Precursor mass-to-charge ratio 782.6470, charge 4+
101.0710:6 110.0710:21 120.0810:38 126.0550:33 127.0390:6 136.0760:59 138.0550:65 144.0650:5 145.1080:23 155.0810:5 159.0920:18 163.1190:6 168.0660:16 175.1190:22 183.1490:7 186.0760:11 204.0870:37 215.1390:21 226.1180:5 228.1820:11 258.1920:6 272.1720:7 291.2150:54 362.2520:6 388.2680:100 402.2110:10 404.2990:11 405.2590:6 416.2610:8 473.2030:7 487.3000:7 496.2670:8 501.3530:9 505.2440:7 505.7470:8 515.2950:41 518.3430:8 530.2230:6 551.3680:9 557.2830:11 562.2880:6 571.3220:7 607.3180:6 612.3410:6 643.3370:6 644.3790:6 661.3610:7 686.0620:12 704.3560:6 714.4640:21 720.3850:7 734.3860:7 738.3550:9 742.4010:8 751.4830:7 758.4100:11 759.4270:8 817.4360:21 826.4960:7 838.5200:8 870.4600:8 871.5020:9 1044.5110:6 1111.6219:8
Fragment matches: no assignments
Best hit: no confident match
Neutral mass: 3126.559 Da

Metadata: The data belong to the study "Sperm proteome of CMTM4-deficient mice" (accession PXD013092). The origin of the sample is Mus musculus. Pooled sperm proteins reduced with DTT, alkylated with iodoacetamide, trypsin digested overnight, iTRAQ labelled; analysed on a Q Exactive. Recorded for this sample: material: sperm; itraq mix: Cmtm4 knockout and wild type. Proteins were subjected to digestion with trypsin. Measurements were performed with Q Exactive as the instrument.